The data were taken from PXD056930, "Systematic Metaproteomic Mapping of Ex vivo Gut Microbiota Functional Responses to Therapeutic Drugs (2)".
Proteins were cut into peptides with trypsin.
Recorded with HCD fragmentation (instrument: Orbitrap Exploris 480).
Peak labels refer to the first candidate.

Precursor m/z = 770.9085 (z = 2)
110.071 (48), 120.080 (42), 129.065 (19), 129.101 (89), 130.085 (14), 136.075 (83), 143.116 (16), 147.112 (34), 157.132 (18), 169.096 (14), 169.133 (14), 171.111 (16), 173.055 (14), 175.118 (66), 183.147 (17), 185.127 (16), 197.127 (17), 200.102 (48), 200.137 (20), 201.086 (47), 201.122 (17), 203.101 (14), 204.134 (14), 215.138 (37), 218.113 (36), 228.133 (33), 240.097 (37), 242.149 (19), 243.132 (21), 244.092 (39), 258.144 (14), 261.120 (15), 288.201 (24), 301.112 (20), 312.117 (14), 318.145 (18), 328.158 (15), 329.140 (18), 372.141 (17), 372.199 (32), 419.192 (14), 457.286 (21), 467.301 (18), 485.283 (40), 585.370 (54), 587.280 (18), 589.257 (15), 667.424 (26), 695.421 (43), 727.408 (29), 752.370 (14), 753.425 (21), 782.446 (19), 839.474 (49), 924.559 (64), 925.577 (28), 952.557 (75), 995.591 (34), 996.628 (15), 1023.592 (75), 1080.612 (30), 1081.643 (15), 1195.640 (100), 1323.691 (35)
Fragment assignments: 200.10 y2-18 | 201.09 y2-17 | 218.11 y2 | 242.15 internal GIA | 244.09 internal AGD | 258.14 internal ISG | 301.11 internal GDQ | 329.14 y3-17 | 372.20 b4 | 457.29 a5 | 485.28 b5 | 589.26 y6 | 667.42 a7 | 695.42 b7 | 782.45 b8 | 839.47 b9 | 924.56 a10 | 952.56 b10 | 995.59 a11 | 1023.59 b11 | 1080.61 b12 | 1195.64 b13 | 1323.69 b14
Candidate peptides:
1. GGTRIPISGIAGDQQA (confidence 0.99)
Mass error: +1.3 ppm; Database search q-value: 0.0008